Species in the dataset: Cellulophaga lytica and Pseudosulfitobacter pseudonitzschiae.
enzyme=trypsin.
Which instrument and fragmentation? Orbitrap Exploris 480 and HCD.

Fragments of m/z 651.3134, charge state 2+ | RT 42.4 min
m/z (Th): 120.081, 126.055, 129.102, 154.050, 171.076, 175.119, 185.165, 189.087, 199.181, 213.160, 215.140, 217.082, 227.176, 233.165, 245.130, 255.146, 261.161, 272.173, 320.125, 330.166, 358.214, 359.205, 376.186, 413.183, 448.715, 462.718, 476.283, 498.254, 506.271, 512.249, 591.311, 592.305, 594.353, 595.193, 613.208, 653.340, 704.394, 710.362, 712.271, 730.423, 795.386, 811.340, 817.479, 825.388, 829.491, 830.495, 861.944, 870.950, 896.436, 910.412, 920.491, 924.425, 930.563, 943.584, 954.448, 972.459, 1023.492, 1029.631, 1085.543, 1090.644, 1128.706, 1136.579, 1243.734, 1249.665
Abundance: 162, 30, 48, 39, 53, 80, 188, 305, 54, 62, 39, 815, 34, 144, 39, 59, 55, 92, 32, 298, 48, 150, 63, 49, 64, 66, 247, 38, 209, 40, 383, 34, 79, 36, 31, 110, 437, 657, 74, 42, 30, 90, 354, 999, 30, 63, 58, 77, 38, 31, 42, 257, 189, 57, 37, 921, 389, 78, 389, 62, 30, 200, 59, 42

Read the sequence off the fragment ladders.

Taking the precursor at m/z 651.3134 with its charge of 2+, we get a neutral mass of 1300.612 Da.

y series, C-terminal residue first, counted from water plus a proton (19.018):
y1 175.119: +156.101 = R
y2 272.173: +97.054 = P
y3 359.205: +87.032 = S
y4 506.271: +147.066 = F
y5 653.340: +147.069 = F
y6 710.362: +57.022 = G
y7 825.388: +115.026 = D
y8 972.459: +147.071 = F
y9 1085.543: +113.084 = L/I
Between the last y ion and the whole peptide (MH+): 216.08 = a gap that could be C + L/I, or D + T, or E + S

From a start of one proton (1.007), the b ions read from the N-terminal end:
b2 217.082: +216.075 = a gap that could be C + L/I, or D + T, or E + S
b3 330.166: +113.084 = L/I

From these steps alone: <216.075>LFDGFFSPR. Read L as L or I.

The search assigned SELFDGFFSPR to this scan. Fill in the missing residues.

- SE: calculated 216.075, observed 216.075
The peptide's calculated mass is 1300.609 Da.

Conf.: secure
Matched peaks: 175.119 is y1+; 272.173 is y2+; 359.205 is y3+; 506.271 is y4+; 653.340 is y5+; 710.362 is y6+; 825.388 is y7+; 972.459 is y8+; 1085.543 is y9+; 217.082 is b2+; 330.166 is b3+; 255.146 is y2-NH3+; 954.448 is y8-H2O+; 189.087 is a2+; 233.165 is int LF-CO; 261.161 is int LF; 320.125 is int FDG; 376.186 is int LFD; 120.081 is imm(F)